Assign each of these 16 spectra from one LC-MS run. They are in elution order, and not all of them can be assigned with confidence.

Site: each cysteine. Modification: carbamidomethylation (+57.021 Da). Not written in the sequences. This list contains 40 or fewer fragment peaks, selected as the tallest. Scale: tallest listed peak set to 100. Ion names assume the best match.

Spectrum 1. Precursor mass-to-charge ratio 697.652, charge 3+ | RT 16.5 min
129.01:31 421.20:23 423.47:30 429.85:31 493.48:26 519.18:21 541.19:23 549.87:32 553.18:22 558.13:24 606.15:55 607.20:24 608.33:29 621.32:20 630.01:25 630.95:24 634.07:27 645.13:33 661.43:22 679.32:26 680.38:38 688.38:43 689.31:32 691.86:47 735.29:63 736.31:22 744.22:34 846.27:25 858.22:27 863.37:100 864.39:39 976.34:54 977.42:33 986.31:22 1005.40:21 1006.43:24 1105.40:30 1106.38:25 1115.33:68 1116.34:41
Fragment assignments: {"519.18": "y4", "606.15": "y5", "735.29": "y6", "863.37": "y7", "976.34": "y8", "1105.40": "y9", "553.18": "y9(2+)", "630.01": "b5", "744.22": "b6", "858.22": "b7", "429.85": "b7(2+)", "986.31": "b8", "493.48": "b8(2+)", "1115.33": "b9", "558.13": "b9(2+)", "846.27": "y7-17", "608.33": "y10-18(2+)", "691.86": "precursor-18(3+)", "607.20": "y5+i", "736.31": "y6+i", "864.39": "y7+i", "977.42": "y8+i", "1106.38": "y9+i", "1116.34": "b9+i"}
Candidates:
1. DRDENNNQEIQESSEKR (secure, 99%)
Modifications: none | Share of listed intensity explained: 66% | Bond coverage: 9 of 16 | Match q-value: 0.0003 | From protein: Uncharacterized protein (A0A913XDE6)

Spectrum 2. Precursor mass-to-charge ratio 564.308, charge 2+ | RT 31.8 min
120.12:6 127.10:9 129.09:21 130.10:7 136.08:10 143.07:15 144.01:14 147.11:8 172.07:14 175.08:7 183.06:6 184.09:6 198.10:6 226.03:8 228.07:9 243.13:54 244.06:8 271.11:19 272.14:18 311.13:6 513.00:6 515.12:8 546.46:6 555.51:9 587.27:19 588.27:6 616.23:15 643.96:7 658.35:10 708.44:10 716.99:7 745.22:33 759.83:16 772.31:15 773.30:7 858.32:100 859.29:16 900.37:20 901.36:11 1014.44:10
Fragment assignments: {"147.11": "y1", "587.27": "y5", "658.35": "y6", "772.31": "y7", "900.37": "y9", "1014.44": "y10", "228.07": "b2", "129.09": "y1-18", "555.51": "precursor-18(2+)", "588.27": "y5+i", "773.30": "y7+i", "901.36": "y9+i"}
Candidates:
1. INGANAPELTK (probable, 90%)
Modifications: none | Share of listed intensity explained: 25% | Bond coverage: 6 of 10 | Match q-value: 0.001 | From protein: Thioredoxin domain-containing protein (A0A913Y2V8)

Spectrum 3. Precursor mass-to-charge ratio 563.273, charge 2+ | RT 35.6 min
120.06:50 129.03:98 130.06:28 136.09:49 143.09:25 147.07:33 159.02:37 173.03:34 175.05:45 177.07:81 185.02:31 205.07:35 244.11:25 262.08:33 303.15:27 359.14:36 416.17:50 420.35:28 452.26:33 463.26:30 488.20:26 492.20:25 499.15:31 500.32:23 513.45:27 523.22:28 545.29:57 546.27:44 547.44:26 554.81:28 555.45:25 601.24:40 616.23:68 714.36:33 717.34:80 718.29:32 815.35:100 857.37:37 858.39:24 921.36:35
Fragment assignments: {"175.05": "y1", "303.15": "y2", "416.17": "y3", "545.29": "y4", "616.23": "y5", "717.34": "y6", "359.14": "y6(2+)", "921.36": "y8", "205.07": "b2", "262.08": "b3", "244.11": "b3-18", "492.20": "b5-18", "177.07": "a2", "120.06": "immonium F", "718.29": "y6+i"}
Candidates:
1. GFGM[+15.9949]TAELQR (secure, 99%)
Modifications: oxidation on M4 | Share of listed intensity explained: 42% | Bond coverage: 8 of 9 | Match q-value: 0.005

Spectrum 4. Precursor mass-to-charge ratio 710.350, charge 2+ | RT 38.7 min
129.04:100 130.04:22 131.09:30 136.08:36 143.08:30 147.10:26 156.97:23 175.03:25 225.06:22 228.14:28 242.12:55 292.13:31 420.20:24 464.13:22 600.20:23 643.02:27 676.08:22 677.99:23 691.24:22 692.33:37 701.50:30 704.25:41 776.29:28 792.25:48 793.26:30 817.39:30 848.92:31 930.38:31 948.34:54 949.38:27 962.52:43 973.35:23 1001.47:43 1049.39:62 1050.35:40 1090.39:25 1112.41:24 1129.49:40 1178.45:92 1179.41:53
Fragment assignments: {"175.03": "y1", "464.13": "y3", "691.24": "y5", "792.25": "y6", "948.34": "y8", "1049.39": "y9", "1178.45": "y10", "242.12": "b2", "156.97": "y1-18", "225.06": "b2-17", "600.20": "a6", "701.50": "precursor-18(2+)", "793.26": "y6+i", "949.38": "y8+i", "1050.35": "y9+i", "1179.41": "y10+i"}
Candidates:
1. LQETGVTNICER (secure, 99%)
Modifications: only the fixed ones | Share of listed intensity explained: 44% | Bond coverage: 7 of 11 | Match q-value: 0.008 | From protein: Histone deacetylase (A0A913YBR8)

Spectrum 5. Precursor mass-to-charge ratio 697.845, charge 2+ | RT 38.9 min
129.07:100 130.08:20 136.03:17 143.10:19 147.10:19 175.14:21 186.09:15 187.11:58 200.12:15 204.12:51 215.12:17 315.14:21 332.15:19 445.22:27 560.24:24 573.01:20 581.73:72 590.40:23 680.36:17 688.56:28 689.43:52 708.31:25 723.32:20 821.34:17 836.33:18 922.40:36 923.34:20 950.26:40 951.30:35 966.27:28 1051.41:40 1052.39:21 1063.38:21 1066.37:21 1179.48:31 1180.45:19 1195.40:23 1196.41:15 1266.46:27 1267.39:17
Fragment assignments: {"147.10": "y1", "204.12": "y2", "332.15": "y3", "445.22": "y4", "560.24": "y5", "723.32": "y6", "836.33": "y7", "1066.37": "y9", "1195.40": "y10", "1266.46": "y11", "200.12": "b2", "950.26": "b8", "1063.38": "b9", "129.07": "y1-18", "186.09": "y2-18", "315.14": "y3-17", "688.56": "precursor-18(2+)", "136.03": "immonium Y", "1196.41": "y10+i", "1267.39": "y11+i"}
Candidates:
1. KAEDDLYDLQGK (secure, 99%)
Modifications: none | Share of listed intensity explained: 48% | Bond coverage: 10 of 11 | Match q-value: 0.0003 | From protein: Uncharacterized protein (A0A913WWE5)

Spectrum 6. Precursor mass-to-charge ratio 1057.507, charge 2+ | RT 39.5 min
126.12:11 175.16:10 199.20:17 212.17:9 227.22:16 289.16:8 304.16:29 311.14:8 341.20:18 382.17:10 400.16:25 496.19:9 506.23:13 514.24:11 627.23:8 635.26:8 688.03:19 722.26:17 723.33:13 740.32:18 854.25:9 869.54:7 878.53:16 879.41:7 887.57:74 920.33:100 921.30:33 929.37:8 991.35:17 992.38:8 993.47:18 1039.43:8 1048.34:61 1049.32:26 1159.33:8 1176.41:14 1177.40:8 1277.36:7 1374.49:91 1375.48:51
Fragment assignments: {"175.16": "y1", "304.16": "y2", "506.23": "y4", "635.26": "y5", "722.26": "y6", "920.33": "y8", "991.35": "y9", "1048.34": "y10", "1176.41": "y11", "1277.36": "y12", "1374.49": "y13", "688.03": "y13(2+)", "887.57": "y17(2+)", "227.22": "b2", "341.20": "b3", "740.32": "b7", "1159.33": "y11-17", "878.53": "y17-18(2+)", "199.20": "a2", "921.30": "y8+i", "992.38": "y9+i", "1049.32": "y10+i", "1375.48": "y13+i"}
Candidates:
1. LLNPSSQPTQGAPTSESDER (secure, 99%)
Modifications: none | Share of listed intensity explained: 79% | Bond coverage: 13 of 19 | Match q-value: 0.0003 | From protein: Caspase-3 (A0A913WTG6)

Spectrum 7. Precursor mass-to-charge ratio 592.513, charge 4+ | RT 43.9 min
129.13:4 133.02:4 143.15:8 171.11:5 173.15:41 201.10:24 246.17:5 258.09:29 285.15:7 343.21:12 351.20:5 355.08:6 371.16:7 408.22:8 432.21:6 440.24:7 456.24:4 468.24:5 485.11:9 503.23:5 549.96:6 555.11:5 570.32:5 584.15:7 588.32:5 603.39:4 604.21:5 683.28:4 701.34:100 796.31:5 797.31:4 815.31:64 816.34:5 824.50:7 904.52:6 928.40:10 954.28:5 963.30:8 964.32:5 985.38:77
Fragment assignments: {"432.21": "y3", "963.30": "y8", "824.50": "y14(2+)", "904.52": "y15(2+)", "570.32": "b10(2+)", "285.15": "y2-18", "815.31": "y14-18(2+)", "964.32": "y8+i"}
Candidates:
1. QTCGLCGTFNHQPGDDFEKR (probable, 90%)
Modifications: only the fixed ones | Share of listed intensity explained: 20% | Bond coverage: 5 of 19 | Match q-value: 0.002 | From protein: Uncharacterized protein (A0A913YQI2)

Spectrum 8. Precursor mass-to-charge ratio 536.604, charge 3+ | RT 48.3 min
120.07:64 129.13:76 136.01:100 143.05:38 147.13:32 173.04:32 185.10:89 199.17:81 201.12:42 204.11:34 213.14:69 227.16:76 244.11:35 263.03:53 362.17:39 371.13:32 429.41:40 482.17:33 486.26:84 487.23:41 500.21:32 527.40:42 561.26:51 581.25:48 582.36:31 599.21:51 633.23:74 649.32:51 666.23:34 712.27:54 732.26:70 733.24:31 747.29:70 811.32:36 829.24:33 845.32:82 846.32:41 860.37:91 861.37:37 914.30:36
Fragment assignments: {"147.13": "y1", "204.11": "y2", "482.17": "y4", "581.25": "y5", "599.21": "b5", "914.30": "b8", "129.13": "y1-18", "120.07": "immonium F", "136.01": "immonium Y"}
Candidates:
1. KPFPEGEEIVYDGK (probable, 90%)
Modifications: none | Share of listed intensity explained: 23% | Bond coverage: 6 of 13 | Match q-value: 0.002

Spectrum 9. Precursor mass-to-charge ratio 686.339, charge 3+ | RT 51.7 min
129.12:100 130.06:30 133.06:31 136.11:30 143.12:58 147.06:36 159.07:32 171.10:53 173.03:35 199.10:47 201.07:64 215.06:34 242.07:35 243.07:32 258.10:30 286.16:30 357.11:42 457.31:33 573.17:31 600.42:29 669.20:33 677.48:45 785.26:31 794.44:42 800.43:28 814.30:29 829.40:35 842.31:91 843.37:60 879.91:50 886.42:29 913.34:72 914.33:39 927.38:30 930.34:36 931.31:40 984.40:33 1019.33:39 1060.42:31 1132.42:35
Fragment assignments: {"147.06": "y1", "785.26": "y7", "984.40": "y10", "794.44": "y15(2+)", "886.42": "y17(2+)", "171.10": "b2", "286.16": "b3", "357.11": "b4", "258.10": "a3", "814.30": "a8", "457.31": "b9(2+) or y9(2+)", "573.17": "y11(2+) or b11(2+)", "842.31": "y8 or b8", "913.34": "y9 or b9"}
Candidates:
1. GLDAIKDEACAAGVSHDISK (secure, 99%)
Modifications: only the fixed ones | Share of listed intensity explained: 35% | Bond coverage: 7 of 19 | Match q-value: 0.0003 | From protein: TROVE domain-containing protein (A0A913XWV1)

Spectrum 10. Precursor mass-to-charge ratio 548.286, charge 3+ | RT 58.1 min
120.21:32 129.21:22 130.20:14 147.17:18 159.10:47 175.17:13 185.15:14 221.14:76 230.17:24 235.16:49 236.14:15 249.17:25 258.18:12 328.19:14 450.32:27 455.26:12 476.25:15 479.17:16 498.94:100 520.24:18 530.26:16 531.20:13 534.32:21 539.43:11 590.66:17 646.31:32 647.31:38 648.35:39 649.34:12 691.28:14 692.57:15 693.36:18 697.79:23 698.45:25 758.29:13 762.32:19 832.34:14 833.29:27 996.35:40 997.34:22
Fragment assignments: {"175.17": "y1", "691.28": "y6", "762.32": "y7", "450.32": "y8(2+)", "996.35": "y9", "498.94": "y9(2+)", "534.32": "y10(2+)", "590.66": "y11(2+)", "648.35": "y12(2+)", "697.79": "y13(2+)", "249.17": "b2", "647.31": "b6", "221.14": "a2", "120.21": "immonium F", "997.34": "y9+i"}
Candidates:
1. TFVDLAPHACSGLVR (secure, 99%)
Modifications: only the fixed ones | Share of listed intensity explained: 51% | Bond coverage: 9 of 14 | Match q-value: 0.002 | From protein: ShKT domain-containing protein (A0A913WYN1)

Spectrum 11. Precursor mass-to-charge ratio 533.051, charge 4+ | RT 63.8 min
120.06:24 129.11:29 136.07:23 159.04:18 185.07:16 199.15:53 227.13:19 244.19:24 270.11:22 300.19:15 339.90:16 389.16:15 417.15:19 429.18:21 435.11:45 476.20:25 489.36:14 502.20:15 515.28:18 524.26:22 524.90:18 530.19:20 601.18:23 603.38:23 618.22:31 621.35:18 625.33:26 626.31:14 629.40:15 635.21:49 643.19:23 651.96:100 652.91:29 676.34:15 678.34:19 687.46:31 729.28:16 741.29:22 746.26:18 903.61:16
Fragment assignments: {"244.19": "y2", "429.18": "y4", "625.33": "y6", "489.36": "y9(2+)", "603.38": "y11(2+)", "651.96": "y12(2+)", "435.11": "y12(3+)", "687.46": "y13(2+)", "903.61": "y17(2+)", "635.21": "y18(3+)", "227.13": "b2", "643.19": "b6", "129.11": "y1-18", "678.34": "y13-18(2+)", "618.22": "b12-18(2+)", "199.15": "a2", "120.06": "immonium F"}
Candidates:
1. LIPGDFLAPVETHNPVGKPK (secure, 99%)
Modifications: none | Share of listed intensity explained: 56% | Bond coverage: 10 of 19 | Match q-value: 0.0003 | From protein: Glucose-6-phosphate isomerase (A0A913XTH5)

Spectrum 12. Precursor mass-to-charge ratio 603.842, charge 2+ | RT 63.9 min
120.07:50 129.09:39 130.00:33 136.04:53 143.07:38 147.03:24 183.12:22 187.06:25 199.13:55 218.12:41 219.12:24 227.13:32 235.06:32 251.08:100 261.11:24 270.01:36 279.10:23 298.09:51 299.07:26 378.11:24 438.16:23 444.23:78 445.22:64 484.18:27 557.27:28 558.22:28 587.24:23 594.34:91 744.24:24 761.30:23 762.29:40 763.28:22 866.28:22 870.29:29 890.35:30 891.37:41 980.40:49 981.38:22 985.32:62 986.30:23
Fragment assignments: {"147.03": "y1", "438.16": "y4", "866.28": "y8", "980.40": "y9", "227.13": "b2", "557.27": "b5", "129.09": "y1-18", "187.06": "y2-17", "761.30": "y7-18", "199.13": "a2", "120.07": "immonium F", "981.38": "y9+i"}
Candidates:
1. LLNSELVSFGK (secure, 99%)
Modifications: none | Share of listed intensity explained: 26% | Bond coverage: 5 of 10 | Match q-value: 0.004 | From protein: Rhodanese domain-containing protein (A0A913XRK0)

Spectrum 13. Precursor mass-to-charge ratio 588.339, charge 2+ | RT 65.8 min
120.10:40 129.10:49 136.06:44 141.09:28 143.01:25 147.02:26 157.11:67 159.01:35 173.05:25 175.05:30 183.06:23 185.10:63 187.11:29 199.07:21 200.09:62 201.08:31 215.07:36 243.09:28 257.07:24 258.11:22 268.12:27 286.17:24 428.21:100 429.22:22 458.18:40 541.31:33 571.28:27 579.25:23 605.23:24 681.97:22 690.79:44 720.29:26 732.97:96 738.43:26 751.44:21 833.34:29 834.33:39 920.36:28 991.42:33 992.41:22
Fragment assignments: {"147.02": "y1", "458.18": "y4", "605.23": "y5", "720.29": "y6", "833.34": "y7", "920.36": "y8", "991.42": "y9", "185.10": "b2", "571.28": "b6", "129.10": "y1-18", "157.11": "a2", "579.25": "precursor-18(2+)", "120.10": "immonium F", "992.41": "y9+i"}
Candidates:
1. LAASIDFPLTK (secure, 99%)
Modifications: none | Share of listed intensity explained: 35% | Bond coverage: 7 of 10 | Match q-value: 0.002 | From protein: CAAX prenyl protease (A0A913XZC7)

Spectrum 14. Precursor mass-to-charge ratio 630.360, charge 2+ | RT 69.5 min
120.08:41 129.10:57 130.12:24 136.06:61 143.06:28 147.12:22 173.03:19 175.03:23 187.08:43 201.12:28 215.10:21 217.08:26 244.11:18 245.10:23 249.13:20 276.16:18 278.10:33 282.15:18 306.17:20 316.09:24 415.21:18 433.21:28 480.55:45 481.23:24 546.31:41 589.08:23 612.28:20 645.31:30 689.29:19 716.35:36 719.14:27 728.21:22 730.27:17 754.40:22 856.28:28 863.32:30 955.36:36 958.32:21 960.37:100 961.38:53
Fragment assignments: {"175.03": "y1", "433.21": "y4", "546.31": "y5", "645.31": "y6", "716.35": "y7", "863.32": "y8", "960.37": "y9", "480.55": "y9(2+)", "201.12": "b2", "415.21": "y4-18", "282.15": "b3-18", "173.03": "a2", "120.08": "immonium F", "961.38": "y9+i"}
Candidates:
1. LSVPFAVIGSNR (secure, 99%)
Modifications: none | Share of listed intensity explained: 42% | Bond coverage: 8 of 11 | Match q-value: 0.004 | From protein: Septin (A0A913WTN8)

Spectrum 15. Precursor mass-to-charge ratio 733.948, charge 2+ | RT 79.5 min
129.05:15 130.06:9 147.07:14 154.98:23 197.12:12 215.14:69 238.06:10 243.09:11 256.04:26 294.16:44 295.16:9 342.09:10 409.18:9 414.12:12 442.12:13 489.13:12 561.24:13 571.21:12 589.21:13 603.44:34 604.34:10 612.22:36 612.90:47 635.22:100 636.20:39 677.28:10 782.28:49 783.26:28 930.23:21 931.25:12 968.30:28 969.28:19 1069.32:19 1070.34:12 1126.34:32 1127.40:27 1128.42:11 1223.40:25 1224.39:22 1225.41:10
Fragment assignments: {"147.07": "y1", "677.28": "y12(2+)", "129.05": "y1-18", "243.09": "y2-17"}
Candidates:
1. IPETAQVEILLLK (uncertain, 50%)
2. IEPTAQVEILLLK (outside chance, 20%)

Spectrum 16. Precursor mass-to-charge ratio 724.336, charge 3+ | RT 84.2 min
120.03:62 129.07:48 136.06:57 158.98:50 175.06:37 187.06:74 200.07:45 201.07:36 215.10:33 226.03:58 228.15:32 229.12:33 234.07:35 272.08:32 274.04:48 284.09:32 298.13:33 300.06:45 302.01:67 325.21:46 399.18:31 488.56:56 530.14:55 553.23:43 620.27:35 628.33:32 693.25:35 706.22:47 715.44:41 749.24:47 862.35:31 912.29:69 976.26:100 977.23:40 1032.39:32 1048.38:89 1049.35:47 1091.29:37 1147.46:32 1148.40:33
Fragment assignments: {"175.06": "y1", "272.08": "y2", "693.25": "y5", "976.26": "y8", "1091.29": "y9", "302.01": "b2", "530.14": "b4", "274.04": "a2", "158.98": "immonium W", "977.23": "y8+i"}
Candidates:
1. DWLDIPQVLDPADM[+15.9949]CNPR (probable, 90%)
Modifications: oxidation on M14 | Share of listed intensity explained: 27% | Bond coverage: 7 of 17 | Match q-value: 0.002 | From protein: Calponin-homology (CH) domain-containing protein (A0A913WYH0)

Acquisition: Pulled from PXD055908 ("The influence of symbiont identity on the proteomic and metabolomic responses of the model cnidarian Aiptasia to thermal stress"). organism=Exaiptasia diaphana. The sample: material: host tissue fraction (symbionts removed). Digested with trypsin. Acquisition: HCD on Orbitrap Fusion Lumos. Fragment m/z values are accurate only to about 0.5.